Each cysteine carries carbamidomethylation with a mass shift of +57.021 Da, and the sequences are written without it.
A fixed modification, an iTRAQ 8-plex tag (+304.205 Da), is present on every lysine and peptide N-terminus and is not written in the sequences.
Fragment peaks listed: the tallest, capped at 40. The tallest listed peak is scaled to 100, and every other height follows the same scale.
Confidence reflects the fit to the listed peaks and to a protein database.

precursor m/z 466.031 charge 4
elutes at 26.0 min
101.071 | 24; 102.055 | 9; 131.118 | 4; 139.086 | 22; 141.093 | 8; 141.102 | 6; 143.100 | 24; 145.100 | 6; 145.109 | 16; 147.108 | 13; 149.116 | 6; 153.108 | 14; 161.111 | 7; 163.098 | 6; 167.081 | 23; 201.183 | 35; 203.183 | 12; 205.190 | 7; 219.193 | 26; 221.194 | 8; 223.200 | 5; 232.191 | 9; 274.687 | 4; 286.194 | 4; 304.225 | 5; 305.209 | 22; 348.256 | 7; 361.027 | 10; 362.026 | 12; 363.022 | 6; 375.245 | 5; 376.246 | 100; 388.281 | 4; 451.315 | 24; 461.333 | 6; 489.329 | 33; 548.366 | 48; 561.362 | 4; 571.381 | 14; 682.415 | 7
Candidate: ALQKS(ph)PPK
Conf.: confident, 98%
Alternatives: n/a
Modifications: phosphorylation on S5 | Chemical formula: C60[13C]21H142N20[15N]3O23P | Calculated mass: 1860.1002 Da | Share of listed intensity explained: 44% | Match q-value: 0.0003 | Protein match: Translocon-associated protein subunit alpha (l(1)G0320, Q9W335) | Location: 259-266 | Organism: Drosophila melanogaster | Measured neutral mass: 1860.095 Da | Order not fixed by the main ion series: Q3-P6
Fragment matches:
ion	m/z
b1	376.246
y2	548.366
b2	489.329
y1	451.315
Q immonium	101.071
tag ion	305.209
a1	348.256
a2	461.333
y2++	274.687

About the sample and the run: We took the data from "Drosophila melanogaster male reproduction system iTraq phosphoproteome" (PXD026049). Species sampled: Drosophila melanogaster. The study asks how Wolbachia (wMel) infection changes the phosphoproteome of the male reproductive system of Drosophila melanogaster, in relation to spermatogenesis. Male reproductive systems from Wolbachia-infected flies and uninfected (Wolbachia-free) flies were compared in three biological replicates each using iTRAQ labelling and phosphopeptide enrichment. Recorded for this sample: material: male reproductive system (testis, accessory gland, ejaculatory duct, ejaculatory bulb); extract: TiO2 phosphopeptide enrichment; mixed conditions: Wolbachia wMel-infected and uninfected males, 3 replicates each. enzyme=trypsin. Setup: Q Exactive HF, HCD.